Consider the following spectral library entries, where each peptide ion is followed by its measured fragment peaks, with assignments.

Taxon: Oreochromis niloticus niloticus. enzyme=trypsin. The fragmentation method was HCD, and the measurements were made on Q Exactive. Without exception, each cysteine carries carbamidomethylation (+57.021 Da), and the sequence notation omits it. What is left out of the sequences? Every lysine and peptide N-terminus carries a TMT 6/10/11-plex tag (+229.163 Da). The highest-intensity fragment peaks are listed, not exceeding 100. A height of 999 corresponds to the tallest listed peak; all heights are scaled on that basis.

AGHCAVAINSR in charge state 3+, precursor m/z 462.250
102.056/25, 104.053/35, 110.072/999 <immonium H>, 112.087/54 <immonium R-NH3>,
113.071/47, 115.087/36, 116.017/85, 116.071/31,
120.081/32, 133.043/798 <immonium C(cam)>, 135.039/22, 141.066/40,
143.118/56 <internal-AV-CO>, 156.077/20, 157.134/78 <internal-AI-CO>, 158.093/84 <y1-NH3>,
167.056/46, 167.093/24, 171.113/57 <internal-AV>, 174.087/27 <internal-NS-CO>,
175.119/189 <y1>, 185.129/51 <internal-AI>, 200.103/20, 202.083/36 <internal-NS>,
204.081/120 <internal-CA-CO>, 227.114/18, 228.135/24 <internal-IN>, 230.171/246 <intact tag>,
232.075/93 <internal-CA>, 234.150/590, 242.150/52 <internal-AVA>, 245.125/68 <y2-NH3>,
247.177/43, 248.148/294 <b3 2+>, 248.181/353, 256.661/278,
257.125/67, 262.152/65 <y2>, 273.213/62 <a1>, 282.157/24,
282.659/610, 299.172/32 <internal-AIN>, 301.208/115 <b1>, 304.180/22,
305.160/18, 309.172/19, 313.664/46, 314.166/550,
318.177/239, 318.235/27, 319.651/22, 327.662/28,
328.163/521 <b4 2+>, 330.235/59 <a2>, 331.144/49 <internal-CAV>, 341.158/28,
342.141/58, 345.197/26, 349.684/53, 356.203/22,
357.226/23, 358.229/448 <b2>, 359.029/254, 359.168/131 <y3-NH3>,
363.181/19, 363.682/244 <b5 2+>, 365.209/29, 376.195/108 <y3>,
376.276/95, 385.234/55, 399.217/36, 402.182/18 <internal-CAVA>,
413.216/55 <b6 2+>, 429.089/38, 430.287/33, 448.734/31 <b7 2+>,
451.298/42, 457.603/22, 467.294/260 <a3>, 470.786/20,
472.254/25 <y4-NH3>, 473.329/46, 489.279/171 <y4>, 495.289/490 <b3>,
501.361/20, 505.320/42, 528.846/30, 529.355/46,
543.290/32 <y5-NH3>, 560.317/529 <y5>, 564.311/17, 570.384/19,
592.352/113, 655.319/19 <b4>, 659.386/353 <y6>, 667.437/23,
726.358/27 <b5>, 729.412/22, 730.423/217 <y7>, 890.453/59 <y8>
How sure: 99%

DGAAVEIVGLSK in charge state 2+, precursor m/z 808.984
100.097/19, 101.071/40, 110.071/191, 112.087/17,
120.081/52, 136.076/62, 138.055/28, 156.077/43,
156.123/22, 158.092/20, 158.129/11, 159.091/21,
173.149/59, 175.119/54, 175.156/46, 176.159/69,
183.149/30, 186.153/49, 188.160/68, 211.144/25,
229.166/34, 230.113/12, 230.170/999 <intact tag>, 235.118/54,
247.196/19, 248.180/261, 253.129/56, 273.212/172,
301.207/348, 313.243/31, 315.259/11, 330.270/21,
345.197/120 <b1>, 361.211/20, 368.229/10, 376.275/289 <y1>,
386.296/75, 402.219/65 <b2>, 414.291/270, 445.260/59 <a3>,
463.307/136 <y2>, 473.256/135 <b3>, 489.360/17, 490.319/136,
499.381/26, 516.297/50 <a4>, 527.375/158, 544.292/188 <b4>,
545.384/44, 560.397/19, 564.298/11, 576.392/43 <y3>,
603.404/31, 615.366/25 <a5>, 633.413/170 <y4>, 641.401/21,
642.403/355, 643.361/104 <b5>, 645.321/26, 689.435/11,
690.434/197, 699.424/25, 732.481/110 <y5>, 744.405/21 <a6>,
768.390/19, 770.911/29, 772.403/213 <b6>, 799.979/49 <prec-H2O 2+>,
805.463/43, 812.505/10, 818.441/19, 845.565/52 <y6>,
868.448/10, 884.976/24, 885.487/122 <b7>, 918.544/21,
927.532/67, 974.606/69 <y7>, 975.563/219, 984.555/82 <b8>,
1041.583/33 <b9>, 1073.674/21 <y8>, 1090.594/122, 1144.712/28 <y9>,
1154.666/23 <b10>, 1203.678/61, 1241.687/29 <b11>, 1272.775/33 <y11>,
1316.758/22, 1387.793/38, 1441.814/21, 1457.776/25,
1458.833/95, 1459.834/133
How sure: 99%

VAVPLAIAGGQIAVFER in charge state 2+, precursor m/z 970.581
101.071/28 <immonium Q>, 102.055/18 <immonium E>, 104.053/18, 107.842/20,
107.897/19, 110.071/117, 112.087/21 <immonium R-NH3>, 115.086/24,
116.070/25, 120.081/108 <immonium F>, 136.076/55, 138.055/42,
156.076/28, 157.133/11 <internal-LA-CO>, 158.092/29 <y1-NH3>, 159.091/36,
160.202/32, 160.313/31, 168.065/11, 169.096/10,
169.133/17 <internal-VP-CO>, 173.149/34, 175.119/201 <y1>, 175.156/19,
176.159/27, 183.149/67 <internal-PL-CO>, 185.128/19 <internal-LA>, 186.087/21 <internal-GQ>,
186.153/34, 188.160/41, 197.128/20 <internal-VP>, 204.086/27,
211.144/61 <internal-PL>, 226.118/18, 230.170/581 <intact tag>, 242.149/11 <internal-QI>,
243.108/20 <internal-GGQ>, 248.181/139, 269.124/11, 282.181/77 <internal-PLA>,
287.134/10 <y2-NH3>, 301.243/250 <a1>, 304.162/19 <y2>, 314.145/11 <internal-AGGQ>,
315.258/18, 328.254/10, 329.238/442 <b1>, 343.253/25,
345.197/21, 356.285/11, 359.212/27, 372.281/93 <a2>,
373.129/17, 376.275/97, 382.208/20, 390.762/29,
395.266/27 <internal-PLAI>, 399.273/25, 400.275/999 <b2>, 427.230/34,
430.248/36, 434.203/27 <y3-NH3>, 447.305/35, 451.230/24 <y3>,
471.349/208 <a3>, 482.823/19, 498.267/27, 498.340/22,
499.306/16, 499.344/725 <b3>, 505.318/11, 549.325/17,
550.297/11 <y4>, 559.269/21, 577.318/76, 621.336/25 <y5>,
658.397/11, 708.354/38, 708.409/20, 709.483/49 <b5>,
734.418/11 <y6>, 780.517/76 <b6>, 892.524/20, 893.602/36 <b7>,
919.505/19 <y8>, 964.639/21 <b8>, 976.521/70 <y9>, 1047.557/90 <y10>,
1160.640/61 <y11>, 1231.678/70 <y12>, 1344.766/46 <y13>, 1424.795/29 <y14-NH3>,
1441.815/541 <y14>, 1442.817/548 <y14 13C>, 1540.889/56 <y15>, 1541.886/61 <y15 13C>,
1611.921/116 <y16>, 1710.978/10, 1783.029/58, 1784.031/71
How sure: 99%

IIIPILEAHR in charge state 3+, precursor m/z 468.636
101.071/17, 102.055/130 <immonium E>, 110.071/618 <immonium H>, 112.087/20 <immonium R-NH3>,
112.112/27, 115.087/27, 116.071/31, 120.081/322,
132.081/34, 136.076/142, 138.066/18, 155.081/18,
156.077/57, 158.092/90 <y1-NH3>, 159.092/329, 165.102/26,
170.060/88, 173.092/29, 173.150/19, 175.119/614 <y1>,
175.157/19, 183.149/256 <internal-IP-CO>, 186.153/22, 188.160/30,
199.180/23, 206.092/20, 209.103/87 <internal-AH>, 211.144/73 <internal-IP>,
218.018/17, 221.654/20, 230.170/625 <intact tag>, 238.155/24,
243.134/29 <internal-LE>, 247.627/20 <y4-H2O 2+>, 248.180/258, 249.159/19,
251.150/20, 252.144/52, 289.206/21, 295.151/84 <y2-NH3>,
301.679/68, 312.177/72 <y2>, 315.259/153 <a1>, 317.202/69,
321.155/28, 322.186/18, 329.238/24, 338.144/23 <internal-EAH>,
338.181/53, 342.270/32, 343.254/572 <b1>, 366.177/27,
369.738/20, 376.276/226, 383.214/239 <y3>, 388.238/195,
402.178/84, 412.778/20, 415.286/30, 418.243/25 <y7 2+>,
426.777/23, 428.342/28 <a2>, 433.297/330, 451.266/172,
456.313/17, 456.338/952 <b2>, 462.314/55, 473.328/86,
476.310/106, 487.307/31, 494.249/18 <y4-H2O>, 495.229/18 <y4-NH3>,
501.323/111, 505.318/17, 512.258/266 <y4>, 532.851/59,
541.426/85 <a3>, 564.351/68, 565.310/24, 568.419/72,
569.376/26, 569.422/999 <b3>, 569.456/24, 570.346/75,
584.359/31, 595.316/89, 598.372/19, 602.372/24,
608.315/25 <y5-NH3>, 619.376/91, 625.342/504 <y5>, 630.287/95,
666.475/24 <b4>, 671.393/69, 689.399/25, 738.420/115 <y6>,
759.503/18, 779.559/94 <b5>, 835.478/165 <y7>, 1155.229/20
How sure: 99%

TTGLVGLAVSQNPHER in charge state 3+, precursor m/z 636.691
101.072/94 <immonium Q>, 102.056/93 <immonium E>, 105.066/31, 110.072/239 <immonium H>,
112.113/40, 136.076/89, 143.118/173 <internal-GL-CO>, 155.082/40,
158.093/33 <y1-NH3>, 159.077/26 <internal-TG>, 171.113/118 <internal-GL>, 173.150/30,
175.119/238 <y1>, 181.061/26, 183.150/31, 185.129/33 <internal-LA>,
187.072/34, 187.108/28 <internal-VS>, 188.160/35, 199.108/29,
207.124/33 <internal-PH-CO>, 216.098/78 <internal-SQ>, 225.197/38, 227.103/34,
230.114/72, 230.171/302 <intact tag>, 235.119/95 <internal-PH>, 242.151/63 <internal-GLA>,
248.181/160, 269.641/50 <y4 2+>, 279.135/29, 279.659/27,
301.690/34, 304.162/88 <y2>, 330.142/34 <internal-SQN>, 331.219/54 <b1>,
351.224/87, 351.704/62, 364.163/26 <internal-PHE>, 365.737/47,
376.277/151, 379.735/214, 382.178/27 <y6-NH3 2+>, 393.235/29,
407.683/30, 432.268/32 <b2>, 433.298/126, 434.208/42 <y7 2+>,
436.277/83, 441.221/40 <y3>, 469.614/26, 469.948/45,
471.796/37, 473.294/27, 489.288/225 <b3>, 508.262/73,
513.288/49, 521.248/92 <y4-NH3>, 538.275/391 <y4>, 543.814/37,
544.321/60, 548.324/27, 558.310/38, 570.346/94,
574.378/145 <a4>, 602.373/645 <b4>, 612.849/39, 613.347/61,
621.075/76, 621.327/71, 622.306/108, 651.003/37,
652.318/220 <y5>, 659.359/75, 673.447/40 <a5>, 683.356/29,
693.344/102, 701.442/201 <b5>, 702.389/50, 740.872/131,
757.459/38, 758.463/999 <b6>, 763.352/41 <y6-NH3>, 776.390/103,
780.376/124 <y6>, 817.427/53, 843.553/52 <a7>, 850.384/63 <y7-NH3>,
867.409/584 <y7>, 871.548/214 <b7>, 890.445/79, 937.413/78,
942.584/219 <b8>, 949.455/26 <y8-NH3>, 966.477/294 <y8>, 1019.524/37,
1020.502/29, 1037.514/212 <y9>, 1041.655/30 <b9>, 1207.620/60 <y11>
How sure: 99%

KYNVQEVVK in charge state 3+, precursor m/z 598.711
101.072/174 <immonium Q>, 102.055/127 <immonium E>, 104.053/108, 110.072/589,
112.087/41, 120.081/139, 133.043/74, 136.076/220 <immonium Y>,
141.103/54, 156.077/41, 156.123/54, 157.133/38,
159.092/44, 169.097/43, 173.129/157, 173.150/78,
175.119/144, 175.157/42, 176.160/49, 179.049/99,
186.154/44, 188.160/75, 201.124/105, 221.160/58,
226.083/39, 228.134/37, 229.168/48, 230.171/999 <intact tag>,
241.082/44, 248.181/537, 273.213/40, 278.117/55,
280.221/82, 294.218/89 <b1 2+>, 344.214/48, 354.142/177,
361.752/102, 367.229/37, 375.750/89 <b2 2+>, 376.276/922 <y1>,
418.774/146, 432.313/37, 432.772/675 <b3 2+>, 447.316/37,
459.241/37, 467.230/38, 467.806/52, 468.308/452,
473.329/59, 475.345/508 <y2>, 482.306/224 <b4 2+>, 490.818/67,
504.336/55, 505.316/57, 532.338/180, 545.834/48,
546.336/338 <b5 2+>, 574.414/283 <y3>, 587.430/94 <b1>, 592.702/107 <prec-H2O 3+>,
593.034/262 <prec-NH3 3+>, 596.859/174, 602.343/62 <b6-NH3 2+>, 603.404/86,
610.355/62, 610.857/555 <b6 2+>, 633.378/102, 646.397/37,
660.393/195 <b7 2+>, 674.442/51, 688.346/39, 703.456/233 <y4>,
709.422/43, 709.927/65 <b8 2+>, 710.422/72 <b8 2+ 13C>, 732.444/51,
743.414/36, 753.425/37, 782.976/71, 809.982/36,
810.490/74, 814.494/88 <y5-NH3>, 818.498/73, 818.998/366,
819.389/41, 819.499/473, 820.002/548, 831.515/179 <y5>,
864.537/81 <b3>, 918.454/40, 930.584/63 <y6>, 963.608/56 <b4>,
1044.627/37 <y7>, 1207.689/40 <y8>, 1220.709/59 <b6>, 1319.767/37 <b7>,
1480.846/37, 1481.852/46, 1483.883/64, 1485.872/38
How sure: 99%